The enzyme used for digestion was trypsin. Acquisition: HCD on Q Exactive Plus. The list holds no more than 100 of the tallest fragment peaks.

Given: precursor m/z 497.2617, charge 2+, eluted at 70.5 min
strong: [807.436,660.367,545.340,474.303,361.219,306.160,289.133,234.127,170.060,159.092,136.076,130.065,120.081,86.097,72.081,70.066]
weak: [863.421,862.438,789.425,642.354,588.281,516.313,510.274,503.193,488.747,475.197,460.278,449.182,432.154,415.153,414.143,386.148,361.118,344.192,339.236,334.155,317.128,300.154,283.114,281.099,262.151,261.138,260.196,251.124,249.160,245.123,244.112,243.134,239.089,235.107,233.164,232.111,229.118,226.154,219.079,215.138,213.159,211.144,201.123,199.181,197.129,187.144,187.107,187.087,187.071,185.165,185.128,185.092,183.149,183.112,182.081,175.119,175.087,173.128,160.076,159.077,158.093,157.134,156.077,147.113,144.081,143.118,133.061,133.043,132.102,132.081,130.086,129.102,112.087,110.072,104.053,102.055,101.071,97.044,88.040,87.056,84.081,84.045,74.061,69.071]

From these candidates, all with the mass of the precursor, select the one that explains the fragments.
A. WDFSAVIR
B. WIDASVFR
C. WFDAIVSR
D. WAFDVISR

C
Counting the matched b and y ions gives 4 for A, 2 for B, 9 for C and 4 for D.

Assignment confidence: near certain
Ion assignments:
72.081  V immonium
86.097  L/I immonium
88.040  D immonium
112.087  R-NH3 immonium
120.081  F immonium
157.134  int. AI-CO
158.093  y1-NH3+
159.077  int. DA-CO
159.092  W immonium
175.119  y1+
185.128  int. AI
185.165  int. IV-CO
187.071  int. DA
187.107  int. VS
213.159  int. IV
245.123  y2-NH3+
262.151  y2+
300.154  int. DAI
306.160  a2+
334.155  b2+
344.192  y3-NH3+
361.219  y3+
449.182  b3+
474.303  y4+
488.747  prec-NH3++
545.340  y5+
642.354  y6-H2O+
660.367  y6+
789.425  y7-H2O+
807.436  y7+